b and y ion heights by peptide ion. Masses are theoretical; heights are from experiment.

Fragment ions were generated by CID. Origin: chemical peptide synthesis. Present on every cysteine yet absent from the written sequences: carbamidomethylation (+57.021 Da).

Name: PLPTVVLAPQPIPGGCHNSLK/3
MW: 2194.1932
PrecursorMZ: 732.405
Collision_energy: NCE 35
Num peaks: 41
211.14 1 b2
231.14 1 y4++
260.20 1 y2
308.20 1 b3
347.23 1 y3
408.20 3 y7++
409.24 2 b4
436.71 3 y8++
461.27 1 y4
485.23 31 y9++
508.31 10 b5
541.77 1 y10++
590.30 9 y11++
598.33 1 y5
607.38 14 b6
654.33 2 y12++
702.86 58 y13++
720.47 24 b7
738.37 2 y14++
791.50 21 b8
794.92 27 y15++
815.38 2 y7
844.45 40 y16++
867.97 1 b17++
872.40 2 y8
888.56 1 b9
893.99 8 y17++
944.51 7 y18++
968.51 3 b19++
969.46 65 y9
993.04 100 y19++
1016.61 22 b10
1025.05 1 b20++
1049.58 2 y20++
1082.54 1 y10
1113.67 1 b11
1179.59 10 y11
1226.75 6 b12
1380.82 1 b14
1404.71 2 y13
1475.74 1 y14

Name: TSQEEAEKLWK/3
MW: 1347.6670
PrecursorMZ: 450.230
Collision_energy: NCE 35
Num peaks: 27
147.11 1 y1
189.09 17 b2
223.64 1 y3++
287.69 2 y4++
317.15 1 b3
333.19 2 y2
352.21 1 y5++
387.73 24 y6++
446.19 1 b4
446.28 1 y3
452.21 1 b8++
452.25 1 y7++
516.77 22 y8++
574.37 3 y4
575.23 3 b5
580.80 100 y9++
601.79 2 b10++
624.32 44 y10++
646.27 1 b6
703.41 1 y5
774.45 1 y6
775.31 1 b7
903.41 2 b8
903.49 2 y7
1016.49 1 b9
1032.54 1 y8
1160.59 1 y9

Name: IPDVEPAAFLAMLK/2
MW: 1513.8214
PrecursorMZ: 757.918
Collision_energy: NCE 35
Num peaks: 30
260.20 1 y2
326.17 5 b3
391.24 2 y3
397.24 7 y7++
425.24 8 b4
432.75 1 y8++
462.27 3 y4
481.28 1 y9++
545.80 1 y10++
554.28 19 b5
575.36 2 y5
595.34 1 y11++
651.33 1 b6
652.85 1 y12++
701.38 95 y13++
722.37 6 b7
722.43 6 y6
793.41 4 b8
793.46 4 y7
864.50 2 y8
940.48 4 b9
961.55 100 y9
1053.56 3 b10
1090.60 44 y10
1124.60 7 b11
1189.66 5 y11
1255.64 6 b12
1304.69 11 y12
1368.72 3 b13
1401.74 1 y13

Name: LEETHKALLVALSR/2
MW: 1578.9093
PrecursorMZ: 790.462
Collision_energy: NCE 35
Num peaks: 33
243.13 1 b2
262.15 3 y2
372.18 1 b3
375.24 4 y3
386.26 1 y7++
405.21 1 b7++
446.27 17 y4
473.22 1 b4
485.82 2 y9++
518.30 1 b9++
545.34 19 y5
554.35 17 y10++
603.35 1 b11++
604.88 15 y11++
610.28 19 b5
658.42 26 y6
669.40 32 y12++
703.41 1 b13++
733.92 5 y13++
738.38 34 b6
771.51 35 y7
809.42 8 b7
842.55 100 y8
922.50 11 b8
970.64 57 y9
1035.58 8 b9
1107.70 18 y10
1134.65 12 b10
1205.69 5 b11
1208.75 3 y11
1318.77 3 b12
1337.79 3 y12
1405.80 2 b13

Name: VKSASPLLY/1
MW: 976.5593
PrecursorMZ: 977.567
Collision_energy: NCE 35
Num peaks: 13
295.17 1 y2
315.20 1 b3
386.24 1 b4
408.25 1 y3
473.27 9 b5
505.30 20 y4
570.32 1 b6
592.33 6 y5
663.37 1 y6
683.41 14 b7
750.40 4 y7
796.49 100 b8
878.50 2 y8

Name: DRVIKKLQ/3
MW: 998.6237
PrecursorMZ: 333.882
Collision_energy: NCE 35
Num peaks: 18
136.57 1 b2++
147.08 15 y1
186.11 2 b3++
258.68 8 y4++
260.16 10 y2
272.14 16 b2
315.22 17 y5++
364.76 4 y6++
371.20 100 b3
388.26 37 y3
427.28 71 b7++
442.81 7 y7++
484.29 44 b4
516.35 42 y4
612.38 26 b5
629.43 4 y5
728.50 1 y6
740.48 1 b6

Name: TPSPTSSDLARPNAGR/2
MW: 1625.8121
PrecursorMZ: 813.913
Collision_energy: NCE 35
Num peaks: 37
232.14 1 y2
286.14 3 b3
303.18 2 y3
383.19 2 b4
417.22 2 y4
427.75 19 y8++
484.24 3 b5
485.26 3 y9++
514.27 44 y5
528.78 2 y10++
557.28 4 b11++
571.27 3 b6
572.30 6 y11++
622.82 4 y12++
658.30 4 b7
662.83 12 b13++
670.37 4 y6
671.35 42 y13++
698.35 28 b14++
714.86 100 y14++
741.41 10 y7
763.39 19 y15++
773.33 90 b8
854.50 84 y8
886.42 2 b9
957.45 2 b10
969.52 4 y9
1056.55 3 y10
1113.55 21 b11
1143.59 2 y11
1210.61 2 b12
1244.63 1 y12
1324.65 8 b13
1341.69 2 y13
1395.69 1 b14
1428.72 1 y14
1452.71 7 b15

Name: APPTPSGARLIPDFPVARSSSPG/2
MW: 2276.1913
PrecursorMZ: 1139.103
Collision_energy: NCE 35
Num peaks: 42
367.20 1 b4
551.28 1 b6
560.28 1 y11++
590.29 1 y6
608.30 1 b7
608.80 1 y12++
637.35 1 b13++
661.33 1 y7
665.34 1 y13++
679.34 1 b8
710.88 1 b14++
759.41 1 b15++
799.94 1 y15++
835.44 4 b9
835.45 4 y16++
844.46 1 b17++
857.45 3 y9
907.48 1 y18++
922.51 2 b18++
948.53 3 b10
956.01 3 y19++
1004.52 100 y10
1006.53 5 y20++
1009.54 1 b20++
1055.06 9 y21++
1061.61 4 b11
1101.59 6 b22++
1103.58 5 y22++
1119.54 1 y11
1158.66 1 b12
1216.60 7 y12
1273.69 87 b13
1329.68 2 y13
1420.76 2 b14
1442.76 2 y14
1517.81 1 b15
1598.86 1 y15
1616.88 1 b16
1669.90 1 y16
1687.92 1 b17
1813.96 1 y18
1911.01 1 y19